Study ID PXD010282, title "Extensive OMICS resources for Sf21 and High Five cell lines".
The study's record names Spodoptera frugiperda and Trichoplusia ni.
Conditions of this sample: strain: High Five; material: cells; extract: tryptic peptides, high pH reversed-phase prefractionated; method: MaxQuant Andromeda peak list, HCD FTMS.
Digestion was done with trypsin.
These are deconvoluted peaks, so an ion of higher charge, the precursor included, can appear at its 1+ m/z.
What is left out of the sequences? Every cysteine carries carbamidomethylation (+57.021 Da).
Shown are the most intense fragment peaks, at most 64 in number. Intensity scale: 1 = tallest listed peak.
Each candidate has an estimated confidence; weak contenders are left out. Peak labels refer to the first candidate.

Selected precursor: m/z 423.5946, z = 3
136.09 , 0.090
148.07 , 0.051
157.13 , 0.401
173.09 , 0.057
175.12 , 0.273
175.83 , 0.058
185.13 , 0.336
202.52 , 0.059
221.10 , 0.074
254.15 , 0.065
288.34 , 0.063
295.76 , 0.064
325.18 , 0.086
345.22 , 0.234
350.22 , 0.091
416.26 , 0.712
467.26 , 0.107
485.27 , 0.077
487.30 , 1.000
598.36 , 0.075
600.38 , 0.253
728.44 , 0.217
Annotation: 175.12 y1 +R, 416.26 y3 +QL, 487.30 y4 +A, 600.38 y5 +L, 467.26 b5-H2O, 157.13 internal AL-CO, 185.13 internal AL
Shortlist:
* LEKGGALLAQLR | 0.90
Chemical formula: C56H101N17O16
Calculated monoisotopic mass: 1267.7612 Da
Error: +0.6 ppm
Intensity explained: 69%
Cleavages seen: 4 of 11
From protein: Dystrophin-like (LOC113506467, A0A7E5WY61)
Protein positions: 1006-1017
Observed mass: 1267.762 Da